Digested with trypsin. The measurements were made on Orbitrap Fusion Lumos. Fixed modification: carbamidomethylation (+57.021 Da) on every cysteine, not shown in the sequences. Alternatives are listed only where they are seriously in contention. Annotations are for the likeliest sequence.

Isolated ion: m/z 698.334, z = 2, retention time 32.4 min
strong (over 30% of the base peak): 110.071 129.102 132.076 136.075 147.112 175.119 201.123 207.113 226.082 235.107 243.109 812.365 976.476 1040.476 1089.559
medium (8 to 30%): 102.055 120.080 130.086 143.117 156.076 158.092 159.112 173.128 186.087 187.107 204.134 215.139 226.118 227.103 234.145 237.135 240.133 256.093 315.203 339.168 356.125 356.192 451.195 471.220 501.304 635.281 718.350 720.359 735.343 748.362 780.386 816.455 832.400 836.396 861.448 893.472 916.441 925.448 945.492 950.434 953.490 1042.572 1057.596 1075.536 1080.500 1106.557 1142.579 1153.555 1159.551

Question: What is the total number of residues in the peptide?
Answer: 12 residues long.

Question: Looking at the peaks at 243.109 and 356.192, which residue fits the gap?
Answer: The gap comes to 113.083. The residue that fits is leucine or isoleucine (L/I), residue mass 113.084.

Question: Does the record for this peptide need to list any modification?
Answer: Yes. What should be reported: oxidation on M8.

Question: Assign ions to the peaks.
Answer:
y1: 147.112
y2: 234.145
y4: 451.195
y7: 812.365
y8: 925.448
y9: 1040.476
y10: 1153.555
b2: 243.109
b3: 356.192
b4: 471.220
y1-H2O: 129.102
y1-NH3: 130.086
y6-CH4SO: 635.281
y7-CH4SO: 748.362
y8-CH4SO: 861.448
y9-CH4SO: 976.476
y10-CH4SO: 1089.559
b2-NH3: 226.082
b3-NH3: 339.168

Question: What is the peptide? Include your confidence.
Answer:
* NQIDIITM(+15.99)GCSK, 99%

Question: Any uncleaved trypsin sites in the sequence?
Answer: Count: 0.